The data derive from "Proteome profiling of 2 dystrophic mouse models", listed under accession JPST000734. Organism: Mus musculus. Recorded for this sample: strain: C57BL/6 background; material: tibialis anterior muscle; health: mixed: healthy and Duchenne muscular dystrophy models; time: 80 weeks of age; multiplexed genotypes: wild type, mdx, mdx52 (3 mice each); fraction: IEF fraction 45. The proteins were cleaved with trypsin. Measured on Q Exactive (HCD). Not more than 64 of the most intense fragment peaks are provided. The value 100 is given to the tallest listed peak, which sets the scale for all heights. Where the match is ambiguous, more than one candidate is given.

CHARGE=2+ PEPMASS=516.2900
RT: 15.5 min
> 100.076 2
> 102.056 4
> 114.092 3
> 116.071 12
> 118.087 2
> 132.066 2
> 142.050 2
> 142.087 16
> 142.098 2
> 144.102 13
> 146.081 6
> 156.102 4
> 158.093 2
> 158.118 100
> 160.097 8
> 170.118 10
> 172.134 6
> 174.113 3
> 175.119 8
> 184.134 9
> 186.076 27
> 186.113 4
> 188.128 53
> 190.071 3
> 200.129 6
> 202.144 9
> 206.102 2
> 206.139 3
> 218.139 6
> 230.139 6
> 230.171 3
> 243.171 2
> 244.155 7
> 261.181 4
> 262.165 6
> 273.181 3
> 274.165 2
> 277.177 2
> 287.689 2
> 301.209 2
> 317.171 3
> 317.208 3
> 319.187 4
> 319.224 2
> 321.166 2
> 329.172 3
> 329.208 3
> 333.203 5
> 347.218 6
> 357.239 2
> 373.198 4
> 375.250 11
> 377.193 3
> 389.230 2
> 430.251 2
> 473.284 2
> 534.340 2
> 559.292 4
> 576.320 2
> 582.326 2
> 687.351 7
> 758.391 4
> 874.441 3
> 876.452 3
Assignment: (tmt)-AEEQAVR (good, 90%)
Monoisotopic mass: 1030.5610 Da; Share of listed intensity explained: 9%; Bonds covered: 6 of 6; Protein match: Plectin (Plec, Q9QXS1); Location: 1824-1830; Organism: Mus musculus; Neutral mass: 1030.565 Da
Identified fragments:
> 100.076 2 (none)
> 102.056 4 (Imm-E)
> 114.092 3 (none)
> 116.071 12 (none)
> 118.087 2 (none)
> 132.066 2 (none)
> 142.050 2 (none)
> 142.087 16 (none)
> 142.098 2 (none)
> 144.102 13 (none)
> 146.081 6 (none)
> 156.102 4 (none)
> 158.093 2 (y1-NH3)
> 158.118 100 (none)
> 160.097 8 (none)
> 170.118 10 (none)
> 172.134 6 (none)
> 174.113 3 (none)
> 175.119 8 (y1)
> 184.134 9 (none)
> 186.076 27 (none)
> 186.113 4 (none)
> 188.128 53 (none)
> 190.071 3 (none)
> 200.129 6 (none)
> 202.144 9 (none)
> 206.102 2 (none)
> 206.139 3 (none)
> 218.139 6 (none)
> 230.139 6 (none)
> 230.171 3 (tag ion)
> 243.171 2 (none)
> 244.155 7 (none)
> 261.181 4 (none)
> 262.165 6 (none)
> 273.181 3 (none)
> 274.165 2 (none)
> 277.177 2 (none)
> 287.689 2 (none)
> 301.209 2 (b1)
> 317.171 3 (none)
> 317.208 3 (none)
> 319.187 4 (none)
> 319.224 2 (none)
> 321.166 2 (none)
> 329.172 3 (none)
> 329.208 3 (none)
> 333.203 5 (none)
> 347.218 6 (none)
> 357.239 2 (none)
> 373.198 4 (none)
> 375.250 11 (none)
> 377.193 3 (none)
> 389.230 2 (none)
> 430.251 2 (b2)
> 473.284 2 (y4)
> 534.340 2 (none)
> 559.292 4 (b3)
> 576.320 2 (none)
> 582.326 2 (none)
> 687.351 7 (b4)
> 758.391 4 (b5)
> 874.441 3 (none)
> 876.452 3 (none)